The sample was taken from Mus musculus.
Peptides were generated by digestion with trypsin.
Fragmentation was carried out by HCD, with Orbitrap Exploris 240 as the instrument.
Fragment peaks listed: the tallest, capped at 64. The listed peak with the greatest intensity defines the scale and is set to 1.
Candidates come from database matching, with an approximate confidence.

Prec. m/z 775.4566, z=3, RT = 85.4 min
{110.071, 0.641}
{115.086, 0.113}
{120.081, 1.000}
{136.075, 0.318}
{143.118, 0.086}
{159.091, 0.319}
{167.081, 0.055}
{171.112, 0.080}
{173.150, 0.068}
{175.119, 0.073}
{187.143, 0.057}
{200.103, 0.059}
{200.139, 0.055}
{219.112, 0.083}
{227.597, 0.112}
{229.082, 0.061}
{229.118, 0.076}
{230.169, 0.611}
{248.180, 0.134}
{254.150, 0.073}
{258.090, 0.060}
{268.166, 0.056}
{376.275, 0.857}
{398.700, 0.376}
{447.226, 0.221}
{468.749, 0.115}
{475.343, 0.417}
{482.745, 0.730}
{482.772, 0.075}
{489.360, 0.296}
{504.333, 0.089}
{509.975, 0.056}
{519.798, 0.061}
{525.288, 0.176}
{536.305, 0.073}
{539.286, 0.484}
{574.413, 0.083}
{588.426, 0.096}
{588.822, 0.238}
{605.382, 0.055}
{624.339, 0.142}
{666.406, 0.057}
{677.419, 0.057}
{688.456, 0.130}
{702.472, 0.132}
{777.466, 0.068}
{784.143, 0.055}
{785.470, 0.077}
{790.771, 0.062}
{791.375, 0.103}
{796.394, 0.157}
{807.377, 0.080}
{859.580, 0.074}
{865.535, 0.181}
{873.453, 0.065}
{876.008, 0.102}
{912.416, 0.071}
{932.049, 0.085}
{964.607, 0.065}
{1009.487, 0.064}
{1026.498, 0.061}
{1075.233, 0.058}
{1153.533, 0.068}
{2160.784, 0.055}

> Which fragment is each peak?
376.275 (y1 +K(tmt)), 489.360 (y2 +L), 588.426 (y3 +V), 702.472 (y4 +N), 865.535 (y5 +Y), 964.607 (y6 +V), 796.394 (b4), 398.700 (b4++), 447.226 (b5++ +P), 482.745 (b6++ +A), 539.286 (b7++ +I), 588.822 (b8++ +V), 624.339 (b9++ +A), 143.118 (int. VA-CO), 171.112 (int. VA), 110.071 (immonium H), 136.075 (immonium Y), 159.091 (immonium W), 230.169 (intact tag)

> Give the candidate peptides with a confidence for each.
#1 (tmt)-EHWNPAIVALVYNVLK(tmt), probability 0.99

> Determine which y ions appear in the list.
y1, y2, y3, y4, y5 and y6.

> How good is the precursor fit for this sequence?
Computed m/z 775.4559, giving +0.9 ppm error.

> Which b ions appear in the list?
b4, b5, b6, b7, b8 and b9.

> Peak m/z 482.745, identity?
m/z 482.745 = b6++; the first 6 residues (EHWNPA), charge 2+.